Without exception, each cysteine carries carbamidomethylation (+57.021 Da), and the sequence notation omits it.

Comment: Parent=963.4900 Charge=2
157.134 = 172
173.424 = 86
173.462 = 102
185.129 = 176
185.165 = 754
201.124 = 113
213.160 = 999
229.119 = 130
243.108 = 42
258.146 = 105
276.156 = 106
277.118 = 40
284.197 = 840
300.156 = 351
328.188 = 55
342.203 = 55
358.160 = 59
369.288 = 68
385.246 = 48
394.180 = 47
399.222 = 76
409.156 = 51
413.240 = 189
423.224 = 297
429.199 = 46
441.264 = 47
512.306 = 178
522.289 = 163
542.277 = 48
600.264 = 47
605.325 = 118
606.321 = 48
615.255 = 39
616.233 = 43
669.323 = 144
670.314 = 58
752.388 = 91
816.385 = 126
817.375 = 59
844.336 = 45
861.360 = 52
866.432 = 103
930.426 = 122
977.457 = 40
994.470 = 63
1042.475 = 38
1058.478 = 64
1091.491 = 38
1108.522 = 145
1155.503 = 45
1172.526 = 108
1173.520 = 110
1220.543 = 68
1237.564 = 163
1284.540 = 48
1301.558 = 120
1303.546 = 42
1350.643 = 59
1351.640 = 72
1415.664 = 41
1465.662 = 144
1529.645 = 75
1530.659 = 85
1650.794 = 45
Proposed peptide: VIAIDIENQNFM(ox)VFEK
Confidence: 0.99
PTMs: oxidation on M12
Elemental formula: C87H136N20O27S
Matched intensity: 74%
Backbone bonds with an ion: 12 of 15
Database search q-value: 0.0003
Source protein: SH3b domain-containing protein (HMPREF0397_0745, D5RC10)
Protein positions: 249-264
Protein's organism: Fusobacterium nucleatum
Neutral mass: 1924.965 Da
Peaks accounted for:
m/z 213.160: b2
m/z 284.197: b3
m/z 185.165: a2
m/z 300.156: int AID
m/z 423.224: y3
m/z 413.240: int IAID
m/z 512.306: b5
m/z 185.129: int IA
m/z 157.134: int IA-CO
m/z 522.289: y4
m/z 669.323: y5
m/z 229.119: int ID
m/z 816.385: y6
m/z 930.426: y7
m/z 1301.558: y10
m/z 605.325: y5-CH4SO
m/z 201.124: int ID-CO
m/z 1173.520: y9 13C
m/z 1172.526: y9
m/z 276.156: y2
m/z 258.146: y2-H2O
m/z 866.432: y7-CH4SO
m/z 752.388: y6-CH4SO
m/z 1058.478: y8
m/z 358.160: int DIE
m/z 342.203: int IDI
m/z 1284.540: y10-NH3
m/z 394.180: int FM(ox)V
m/z 1650.794: b14
m/z 1155.503: y9-NH3
m/z 243.108: int NQ
m/z 277.118: int FE

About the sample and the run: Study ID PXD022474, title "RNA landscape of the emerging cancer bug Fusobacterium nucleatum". Sample source (organism): Fusobacterium nucleatum subsp. nucleatum ATCC 23726. Sample details: strain: ATCC 23726. Proteolytic enzyme: trypsin. Instrument: Orbitrap Fusion (fragmentation by HCD).